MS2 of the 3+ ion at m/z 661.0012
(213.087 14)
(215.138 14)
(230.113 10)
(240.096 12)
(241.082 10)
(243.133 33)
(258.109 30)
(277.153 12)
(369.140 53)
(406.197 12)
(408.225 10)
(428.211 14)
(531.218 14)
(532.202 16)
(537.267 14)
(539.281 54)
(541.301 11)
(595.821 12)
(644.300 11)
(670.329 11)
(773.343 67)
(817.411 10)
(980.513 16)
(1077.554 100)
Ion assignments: y3 (408.225), y4 (537.267), y8 (980.513), y9 (1077.554), y9²⁺ (539.281), y10²⁺ (595.821), b2 (258.109), b2-H2O (240.096), b2-NH3 (241.082), b3-NH3 (369.140), b4-H2O (531.218), b4-NH3 (532.202), b5-H2O (644.300), b6-H2O (773.343), a2 (230.113), int. LE-CO (215.138), int. LE (243.133), int. YL (277.153), int. YLE (406.197), int. PSDK (428.211), int. PSDKI (541.301)
Rank 1: QEQYLEIPSDKIEFNK
Reliability: 90%
Alternatives: none
PTMs: none; Molecular formula: C89H137N21O30; Calculated mass: 1979.9840 Da; Mass error: -1.1 ppm; Matched intensity: 94%; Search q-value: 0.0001; Measured neutral mass: 1979.982 Da

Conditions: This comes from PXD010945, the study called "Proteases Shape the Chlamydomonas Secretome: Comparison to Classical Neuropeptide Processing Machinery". Species sampled: Chlamydomonas reinhardtii. Conditions of this sample: material: soluble secretome of mating gametes; extract: SDS-PAGE gel slice, tryptic digest. Digest: trypsin. Instrument: Orbitrap Fusion.